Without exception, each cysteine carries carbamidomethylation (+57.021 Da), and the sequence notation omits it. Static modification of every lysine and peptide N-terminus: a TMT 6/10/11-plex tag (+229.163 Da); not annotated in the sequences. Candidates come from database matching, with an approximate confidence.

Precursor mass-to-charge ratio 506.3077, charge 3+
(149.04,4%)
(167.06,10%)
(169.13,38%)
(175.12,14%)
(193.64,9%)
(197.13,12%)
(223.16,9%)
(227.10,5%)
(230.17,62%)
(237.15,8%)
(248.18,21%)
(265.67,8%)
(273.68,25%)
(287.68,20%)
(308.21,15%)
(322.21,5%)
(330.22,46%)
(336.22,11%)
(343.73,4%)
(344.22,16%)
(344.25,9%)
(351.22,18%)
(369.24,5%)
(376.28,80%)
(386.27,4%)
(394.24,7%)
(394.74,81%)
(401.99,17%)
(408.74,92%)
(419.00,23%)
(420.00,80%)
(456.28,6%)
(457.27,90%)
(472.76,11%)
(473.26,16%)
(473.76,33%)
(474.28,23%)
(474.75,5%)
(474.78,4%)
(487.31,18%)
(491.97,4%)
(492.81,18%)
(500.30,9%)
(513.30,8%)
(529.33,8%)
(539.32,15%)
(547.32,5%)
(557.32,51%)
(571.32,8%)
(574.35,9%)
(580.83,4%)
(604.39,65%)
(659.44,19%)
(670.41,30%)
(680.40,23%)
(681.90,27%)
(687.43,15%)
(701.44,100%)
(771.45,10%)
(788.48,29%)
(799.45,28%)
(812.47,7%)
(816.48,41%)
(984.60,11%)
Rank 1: RSTLEPVEK
Posterior probability: 99%
Could also be: none close
Formula: C61[13C]8H119N15[15N]2O20; Theoretical neutral mass: 1515.9026 Da; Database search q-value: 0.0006
Assignments: 376.28 [y1], 604.39 [y3], 701.44 [y4], 351.22 [y4++], 386.27 [b1], 193.64 [b1++], 237.15 [b2++], 574.35 [b3], 287.68 [b3++], 687.43 [b4], 344.22 [b4++], 816.48 [b5], 408.74 [b5++], 457.27 [b6++], 571.32 [b8++], 487.31 [y2-H2O], 812.47 [y5-H2O], 456.28 [b2-NH3], 557.32 [b3-NH3], 670.41 [b4-NH3], 799.45 [b5-NH3], 659.44 [a4], 788.48 [a5], 500.30 [p-H2O+++], 169.13 [int PV-CO], 197.13 [int PV], 227.10 [int EP], 230.17 [whole tag]

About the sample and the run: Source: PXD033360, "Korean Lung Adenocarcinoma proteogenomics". This one is from Homo sapiens. Proteolysis: trypsin. Instrument: Q Exactive; fragmentation: HCD.